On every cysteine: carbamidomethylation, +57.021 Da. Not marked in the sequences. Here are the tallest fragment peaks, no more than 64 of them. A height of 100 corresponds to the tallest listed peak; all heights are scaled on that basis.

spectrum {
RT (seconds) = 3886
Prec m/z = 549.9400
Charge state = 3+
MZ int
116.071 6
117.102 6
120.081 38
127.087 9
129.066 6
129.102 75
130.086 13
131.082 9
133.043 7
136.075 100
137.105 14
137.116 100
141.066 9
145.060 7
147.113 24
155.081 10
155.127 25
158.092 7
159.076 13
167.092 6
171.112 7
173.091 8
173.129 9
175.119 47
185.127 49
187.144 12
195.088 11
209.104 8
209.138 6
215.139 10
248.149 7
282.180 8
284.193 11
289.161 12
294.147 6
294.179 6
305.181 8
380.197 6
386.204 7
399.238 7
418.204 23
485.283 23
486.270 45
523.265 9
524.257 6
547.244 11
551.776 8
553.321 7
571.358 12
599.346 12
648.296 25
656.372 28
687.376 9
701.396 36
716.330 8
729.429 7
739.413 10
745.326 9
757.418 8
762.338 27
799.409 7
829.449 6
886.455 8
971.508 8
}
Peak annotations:
175.119,y1
486.270,b4
656.372,b6
762.338,y6
648.296,y5
418.204,y3
571.358,a5
599.346,b5
289.161,y2
547.244,y4
739.413,b7-H2O
127.087,b2-NH3++
886.455,b8
757.418,b7
729.429,a7
399.238,b3
158.092,y1-NH3
Assignment: RLQ[Deamidated]SIGTENTEENR, 90%
Calculated mass: 1646.7860 Da
Explained intensity: 28%
Bonds covered: 11 of 13
Source protein: Fructose-bisphosphate aldolase A (ALDOA, P04075)
Taxon: Homo sapiens
Order not shown by the fragments: R1-Q3

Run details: Species: Homo sapiens. Sample details: material: eutopic endometrial stromal cells; clinical group: control (no endometriosis); method: SILAC spike-in standard, Q Exactive LC-MS/MS. Enzyme: trypsin. Tandem mass spectra were obtained by HCD.